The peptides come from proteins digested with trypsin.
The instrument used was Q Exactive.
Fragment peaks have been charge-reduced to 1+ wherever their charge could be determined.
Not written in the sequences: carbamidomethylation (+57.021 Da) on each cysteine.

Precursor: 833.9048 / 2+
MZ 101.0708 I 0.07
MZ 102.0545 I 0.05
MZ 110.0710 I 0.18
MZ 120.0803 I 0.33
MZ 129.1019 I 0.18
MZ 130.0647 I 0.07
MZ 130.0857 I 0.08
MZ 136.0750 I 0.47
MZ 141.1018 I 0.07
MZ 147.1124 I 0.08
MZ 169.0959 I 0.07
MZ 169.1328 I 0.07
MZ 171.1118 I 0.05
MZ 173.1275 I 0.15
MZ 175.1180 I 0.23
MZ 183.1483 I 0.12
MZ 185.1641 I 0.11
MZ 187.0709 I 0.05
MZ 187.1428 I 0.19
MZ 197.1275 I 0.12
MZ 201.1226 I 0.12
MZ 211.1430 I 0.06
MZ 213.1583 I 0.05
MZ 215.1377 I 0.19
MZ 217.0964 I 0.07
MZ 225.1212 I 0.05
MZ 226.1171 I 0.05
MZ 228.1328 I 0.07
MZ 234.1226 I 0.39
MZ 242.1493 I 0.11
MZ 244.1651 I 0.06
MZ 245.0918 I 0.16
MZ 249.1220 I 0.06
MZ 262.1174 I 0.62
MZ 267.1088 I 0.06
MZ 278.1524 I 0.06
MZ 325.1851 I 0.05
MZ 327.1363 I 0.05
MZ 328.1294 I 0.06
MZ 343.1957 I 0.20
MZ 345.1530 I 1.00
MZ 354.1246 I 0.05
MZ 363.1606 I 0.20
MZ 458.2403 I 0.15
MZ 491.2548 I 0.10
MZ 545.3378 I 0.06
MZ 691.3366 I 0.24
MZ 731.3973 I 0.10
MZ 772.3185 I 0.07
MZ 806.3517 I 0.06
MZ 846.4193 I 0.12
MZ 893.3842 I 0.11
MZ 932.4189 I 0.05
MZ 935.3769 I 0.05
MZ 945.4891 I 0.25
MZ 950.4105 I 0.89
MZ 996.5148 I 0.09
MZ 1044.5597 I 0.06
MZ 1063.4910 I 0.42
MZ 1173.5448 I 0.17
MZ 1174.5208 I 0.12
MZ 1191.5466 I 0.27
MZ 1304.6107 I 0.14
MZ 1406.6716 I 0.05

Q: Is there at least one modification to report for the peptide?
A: No modification to report.

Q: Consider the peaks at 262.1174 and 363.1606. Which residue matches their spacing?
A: The gap amounts to 101.0432; the matching residue is threonine (T) at residue mass 101.0477.

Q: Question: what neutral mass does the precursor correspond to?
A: 1665.795 Da, calculated as (m/z − 1.00728) × 2.

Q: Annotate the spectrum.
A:
175.1180,y1
491.2548,y4
691.3366,y6
806.3517,y7
893.3842,y8
950.4105,y9
1063.4910,y10
1191.5466,y11
262.1174,b2
363.1606,b3
1304.6107,b12
932.4189,y9-H2O
1173.5448,y11-H2O
1174.5208,y11-NH3
245.0918,b2-NH3
345.1530,b3-H2O
458.2403,b4-H2O
234.1226,a2
171.1118,internal LG
187.0709,internal DA
187.1428,internal TI-CO
197.1275,internal TI-H2O
215.1377,internal TI
242.1493,internal IQ
249.1220,internal FT
325.1851,internal TIQ-H2O
343.1957,internal TIQ
101.0708,imm Q
102.0545,imm E
120.0803,imm F

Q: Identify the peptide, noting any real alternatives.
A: NFTIQLGSDAEQTSR (confidence 99%)